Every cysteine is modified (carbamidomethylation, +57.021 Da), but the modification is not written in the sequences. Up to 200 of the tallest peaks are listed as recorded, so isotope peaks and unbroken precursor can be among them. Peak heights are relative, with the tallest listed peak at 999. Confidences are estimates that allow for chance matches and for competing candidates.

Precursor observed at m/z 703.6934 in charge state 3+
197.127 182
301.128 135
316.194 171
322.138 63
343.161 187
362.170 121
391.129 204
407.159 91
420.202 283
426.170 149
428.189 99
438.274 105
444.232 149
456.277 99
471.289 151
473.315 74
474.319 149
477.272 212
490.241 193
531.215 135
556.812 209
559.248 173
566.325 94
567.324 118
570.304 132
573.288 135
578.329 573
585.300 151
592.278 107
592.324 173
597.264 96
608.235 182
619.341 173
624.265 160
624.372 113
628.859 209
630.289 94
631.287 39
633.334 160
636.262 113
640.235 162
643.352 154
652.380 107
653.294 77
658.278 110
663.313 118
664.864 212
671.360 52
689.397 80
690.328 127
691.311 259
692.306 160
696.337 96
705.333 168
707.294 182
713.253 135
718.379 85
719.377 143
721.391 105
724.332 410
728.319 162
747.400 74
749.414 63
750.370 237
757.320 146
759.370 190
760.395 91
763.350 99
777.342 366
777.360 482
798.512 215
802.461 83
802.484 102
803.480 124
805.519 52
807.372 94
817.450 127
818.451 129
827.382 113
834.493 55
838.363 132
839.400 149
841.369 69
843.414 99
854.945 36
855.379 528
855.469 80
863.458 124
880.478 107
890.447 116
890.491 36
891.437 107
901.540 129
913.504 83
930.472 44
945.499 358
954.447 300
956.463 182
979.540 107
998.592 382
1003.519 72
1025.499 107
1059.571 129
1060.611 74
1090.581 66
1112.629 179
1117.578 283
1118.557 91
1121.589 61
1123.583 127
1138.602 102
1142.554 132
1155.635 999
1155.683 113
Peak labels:
  718.379 y6
  817.450 y7
  945.499 y8
  1155.635 y10
  578.329 y10^2
  407.159 b3
  653.294 b5
  724.332 b6
  855.379 b7
  954.447 b8
  573.288 y5-17
  1138.602 y10-17
  619.341 y11-17^2
  636.262 b5-17
  707.294 b6-17
  838.363 b7-17
  696.337 a6
  827.382 a7
  426.170 internal YDF
  438.274 internal VPLQ
  818.451 y7 M+1
Putative peptide: QYDFVAMVPLQVQNSIEK (fairly high, 90%)
Matched intensity: 28%; Bonds covered: 8 of 17; Protein: O-succinylbenzoic acid--CoA ligase (SAMN05444388_102338, A0A1M5J128); Location: 138-155; Order not shown by the fragments: Q1-D3, F4-V5, P9-L10, Q13-K18

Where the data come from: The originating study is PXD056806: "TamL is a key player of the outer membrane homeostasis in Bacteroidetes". Source species: Flavobacterium johnsoniae. The digest was prepared with trypsin. The instrument used was timsTOF Pro.